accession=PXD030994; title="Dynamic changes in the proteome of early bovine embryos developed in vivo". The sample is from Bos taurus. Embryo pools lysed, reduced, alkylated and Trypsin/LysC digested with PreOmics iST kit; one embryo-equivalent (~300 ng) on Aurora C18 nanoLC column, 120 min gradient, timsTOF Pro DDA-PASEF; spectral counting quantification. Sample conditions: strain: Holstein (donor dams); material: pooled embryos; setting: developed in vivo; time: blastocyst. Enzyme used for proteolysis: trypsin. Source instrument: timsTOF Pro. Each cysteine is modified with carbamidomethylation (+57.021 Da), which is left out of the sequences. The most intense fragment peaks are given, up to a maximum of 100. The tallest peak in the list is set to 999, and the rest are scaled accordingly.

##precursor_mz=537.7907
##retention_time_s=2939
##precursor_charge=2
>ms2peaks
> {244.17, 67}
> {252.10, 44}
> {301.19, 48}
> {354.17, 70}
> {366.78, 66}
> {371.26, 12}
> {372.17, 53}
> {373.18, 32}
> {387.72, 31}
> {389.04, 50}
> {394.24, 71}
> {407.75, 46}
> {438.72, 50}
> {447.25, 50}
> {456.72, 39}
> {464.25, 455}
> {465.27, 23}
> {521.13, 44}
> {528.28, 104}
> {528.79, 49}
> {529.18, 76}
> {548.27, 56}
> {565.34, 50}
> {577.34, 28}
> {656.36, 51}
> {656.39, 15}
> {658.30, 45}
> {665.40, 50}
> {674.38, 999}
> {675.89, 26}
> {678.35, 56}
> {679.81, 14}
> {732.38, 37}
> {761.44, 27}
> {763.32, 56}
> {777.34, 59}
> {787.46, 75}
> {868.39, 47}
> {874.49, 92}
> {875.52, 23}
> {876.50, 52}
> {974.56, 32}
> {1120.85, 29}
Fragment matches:
y4	464.25
y5 +L	577.34
y6 +P	674.38
y7 +L	787.46
y7^2	394.24
y8 +S	874.49
p-H2O^2	528.79
internal PLPGY	528.28
Best candidate: EASLPLPGYK (confidence 99%)
Molecular formula: C50H79N11O15 | Precursor error: -8.2 ppm | Intensity explained: 55% | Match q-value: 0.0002 | Protein: Plastin-1 (PLS1, A6H742) | Protein positions: 42-51 | Taxon: Bos taurus | Measured neutral mass: 1073.567 Da